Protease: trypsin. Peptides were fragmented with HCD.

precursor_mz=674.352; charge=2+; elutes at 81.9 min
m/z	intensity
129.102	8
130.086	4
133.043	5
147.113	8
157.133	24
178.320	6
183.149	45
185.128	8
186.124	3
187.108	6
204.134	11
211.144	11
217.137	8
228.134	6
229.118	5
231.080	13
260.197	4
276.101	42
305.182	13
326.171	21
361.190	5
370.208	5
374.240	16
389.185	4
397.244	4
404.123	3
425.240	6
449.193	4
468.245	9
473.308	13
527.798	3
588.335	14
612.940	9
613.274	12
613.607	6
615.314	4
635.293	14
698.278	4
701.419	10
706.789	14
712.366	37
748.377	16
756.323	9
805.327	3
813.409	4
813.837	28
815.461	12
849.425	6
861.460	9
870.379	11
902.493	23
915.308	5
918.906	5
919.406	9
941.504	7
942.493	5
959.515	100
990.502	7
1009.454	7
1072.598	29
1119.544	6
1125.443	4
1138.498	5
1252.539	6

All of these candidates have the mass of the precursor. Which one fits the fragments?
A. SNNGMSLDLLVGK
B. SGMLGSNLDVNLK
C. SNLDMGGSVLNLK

The answer is B. A count of matched b and y ions gives 2 for A, 12 for B and 3 for C.

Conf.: 99%
Peak annotations:
959.515: y9
276.101: b3
1072.598: y10
902.493: y8
374.240: y3
588.335: y5
473.308: y4
815.461: y7
701.419: y6
129.102: y1-H2O
147.113: y1
941.504: y9-H2O
942.493: y9-NH3
361.190: a4
260.197: y2
389.185: b4
130.086: y1-NH3
527.798: y10-H2O^2
Further peaks fit a co-eluting peptide: ALPIDVC[Carbamidomethyl]NEC[Carbamidomethyl]HPFYTGK, charge 3, m/z 674.31; its peaks: b2 185.128, y2 204.134, y3 305.182, y4 468.245, y5 615.314, y6 712.366, y7 849.425, y8 1009.454, y9 1138.498, y10 1252.539